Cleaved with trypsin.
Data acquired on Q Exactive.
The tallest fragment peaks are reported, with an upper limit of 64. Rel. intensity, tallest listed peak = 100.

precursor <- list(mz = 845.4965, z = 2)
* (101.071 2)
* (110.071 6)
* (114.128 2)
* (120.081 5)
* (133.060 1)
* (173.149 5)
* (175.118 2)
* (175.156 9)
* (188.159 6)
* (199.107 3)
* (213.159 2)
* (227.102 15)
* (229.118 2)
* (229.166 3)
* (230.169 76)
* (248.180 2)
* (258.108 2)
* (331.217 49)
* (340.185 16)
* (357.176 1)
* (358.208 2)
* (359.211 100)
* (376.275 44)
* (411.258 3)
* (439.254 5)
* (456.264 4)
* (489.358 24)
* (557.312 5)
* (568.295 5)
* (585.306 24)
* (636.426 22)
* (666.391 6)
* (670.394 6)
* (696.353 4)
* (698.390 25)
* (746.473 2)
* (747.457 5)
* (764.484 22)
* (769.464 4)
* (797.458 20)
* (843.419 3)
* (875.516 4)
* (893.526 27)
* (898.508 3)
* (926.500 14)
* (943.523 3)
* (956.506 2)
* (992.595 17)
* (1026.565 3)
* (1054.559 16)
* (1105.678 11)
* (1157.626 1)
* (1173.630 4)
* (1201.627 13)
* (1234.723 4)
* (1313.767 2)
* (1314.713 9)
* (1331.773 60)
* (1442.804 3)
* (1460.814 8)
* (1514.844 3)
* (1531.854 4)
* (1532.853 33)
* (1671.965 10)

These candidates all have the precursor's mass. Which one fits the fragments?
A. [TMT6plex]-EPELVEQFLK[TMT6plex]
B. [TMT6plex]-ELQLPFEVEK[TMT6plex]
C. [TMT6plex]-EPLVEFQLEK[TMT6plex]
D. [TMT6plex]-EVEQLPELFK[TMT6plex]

[TMT6plex]-EPELVEQFLK[TMT6plex], choice A.

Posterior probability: 99%
Peak labels:
101.071 → immonium Q
120.081 → immonium F
199.107 → internal PE-CO
213.159 → internal LV
227.102 → internal PE
229.118 → internal VE
230.169 → intact tag
258.108 → internal EQ
331.217 → a1
340.185 → internal PEL
357.176 → internal VEQ
359.211 → b1
376.275 → y1
439.254 → internal PELV
456.264 → b2
489.358 → y2
557.312 → a3
568.295 → internal PELVE
585.306 → b3
636.426 → y3
666.391 → y9++
670.394 → a4
696.353 → internal PELVEQ
698.390 → b4
746.473 → y4-H2O
747.457 → y4-NH3
764.484 → y4
769.464 → a5
797.458 → b5
875.516 → y5-H2O
893.526 → y5
898.508 → a6
926.500 → b6
992.595 → y6
1026.565 → a7
1054.559 → b7
1105.678 → y7
1173.630 → a8
1201.627 → b8
1234.723 → y8
1313.767 → y9-H2O
1314.713 → b9
1331.773 → y9